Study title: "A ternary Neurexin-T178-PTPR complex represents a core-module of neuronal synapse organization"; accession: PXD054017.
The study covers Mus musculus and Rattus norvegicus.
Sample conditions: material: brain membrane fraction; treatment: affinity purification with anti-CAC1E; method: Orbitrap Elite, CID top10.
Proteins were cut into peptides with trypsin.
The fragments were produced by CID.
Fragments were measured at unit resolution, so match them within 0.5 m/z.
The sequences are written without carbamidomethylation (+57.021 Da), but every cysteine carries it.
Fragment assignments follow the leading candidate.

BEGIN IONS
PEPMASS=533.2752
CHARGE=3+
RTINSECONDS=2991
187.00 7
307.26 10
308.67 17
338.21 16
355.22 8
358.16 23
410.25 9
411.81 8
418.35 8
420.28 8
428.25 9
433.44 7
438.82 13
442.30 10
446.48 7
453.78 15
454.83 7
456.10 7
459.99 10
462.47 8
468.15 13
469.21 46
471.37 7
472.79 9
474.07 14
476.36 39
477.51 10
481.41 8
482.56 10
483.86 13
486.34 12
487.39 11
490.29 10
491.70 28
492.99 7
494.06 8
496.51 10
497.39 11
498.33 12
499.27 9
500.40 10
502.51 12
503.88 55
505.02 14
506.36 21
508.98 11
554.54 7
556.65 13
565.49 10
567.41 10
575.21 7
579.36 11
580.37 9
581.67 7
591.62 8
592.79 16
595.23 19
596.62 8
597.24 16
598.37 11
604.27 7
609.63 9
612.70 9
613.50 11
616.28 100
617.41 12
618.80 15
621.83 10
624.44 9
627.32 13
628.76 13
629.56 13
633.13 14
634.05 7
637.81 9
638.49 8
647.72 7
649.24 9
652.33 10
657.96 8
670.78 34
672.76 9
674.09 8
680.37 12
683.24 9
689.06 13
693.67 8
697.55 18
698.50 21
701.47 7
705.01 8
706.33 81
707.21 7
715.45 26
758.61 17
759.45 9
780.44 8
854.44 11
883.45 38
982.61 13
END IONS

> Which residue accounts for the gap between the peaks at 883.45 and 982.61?
The gap is 99.16, which matches valine (V), residue mass 99.07.

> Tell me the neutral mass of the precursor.
Using (m/z − 1.00728) × 3, the mass is 1596.804 Da.

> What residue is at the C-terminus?
Arginine (R).

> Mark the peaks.
616.28 -> y4; 706.33 -> y12^2; 469.21 -> y3; 883.45 -> b9; 670.78 -> y11^2; 491.70 -> b10^2; 715.45 -> y5; 338.21 -> y2; 627.32 -> y10^2; 982.61 -> b10; 617.41 -> y4 M+1; 442.30 -> b9^2; 565.49 -> b11^2; 187.00 -> b2; 456.10 -> b5-H2O

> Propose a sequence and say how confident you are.
GEASEKPAIVFMYR
How sure: 0.99

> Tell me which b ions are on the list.
b2, b9, b10 and b11.

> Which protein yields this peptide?
Inactive tyrosine-protein kinase PEAK1 (Peak1, Q69Z38, Mus musculus), residues 978 to 991.

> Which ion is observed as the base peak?
m/z 616.28: y4, the last 4 residues (FMYR), charge 1+.

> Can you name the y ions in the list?
y2, y3, y4, y5, y10, y11 and y12.